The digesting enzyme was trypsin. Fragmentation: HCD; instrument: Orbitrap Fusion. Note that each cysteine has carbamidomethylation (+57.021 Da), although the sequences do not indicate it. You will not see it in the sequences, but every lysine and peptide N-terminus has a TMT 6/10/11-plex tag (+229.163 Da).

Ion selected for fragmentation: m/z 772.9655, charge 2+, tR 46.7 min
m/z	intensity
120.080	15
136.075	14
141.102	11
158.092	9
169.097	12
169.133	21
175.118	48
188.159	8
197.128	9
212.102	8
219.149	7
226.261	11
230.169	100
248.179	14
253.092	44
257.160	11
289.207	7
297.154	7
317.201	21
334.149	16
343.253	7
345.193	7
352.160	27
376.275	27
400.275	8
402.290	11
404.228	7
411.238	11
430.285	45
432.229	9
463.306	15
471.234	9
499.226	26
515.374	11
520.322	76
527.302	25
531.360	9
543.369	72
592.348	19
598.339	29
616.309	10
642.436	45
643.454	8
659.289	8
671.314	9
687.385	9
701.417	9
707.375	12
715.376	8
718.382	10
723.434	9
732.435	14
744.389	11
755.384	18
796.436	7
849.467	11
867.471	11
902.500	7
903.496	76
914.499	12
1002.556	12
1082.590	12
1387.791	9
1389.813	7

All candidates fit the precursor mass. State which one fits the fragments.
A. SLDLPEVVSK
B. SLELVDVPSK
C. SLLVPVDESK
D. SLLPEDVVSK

Best fit: C

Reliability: 99%
Annotation: 230.169 -> tag ion, 289.207 -> a1, 317.201 -> b1, 376.275 -> y1, 402.290 -> a2, 430.285 -> b2, 463.306 -> y2, 515.374 -> a3, 543.369 -> b3, 592.348 -> y3, 642.436 -> b4, 707.375 -> y4, 903.496 -> y6, 1002.556 -> y7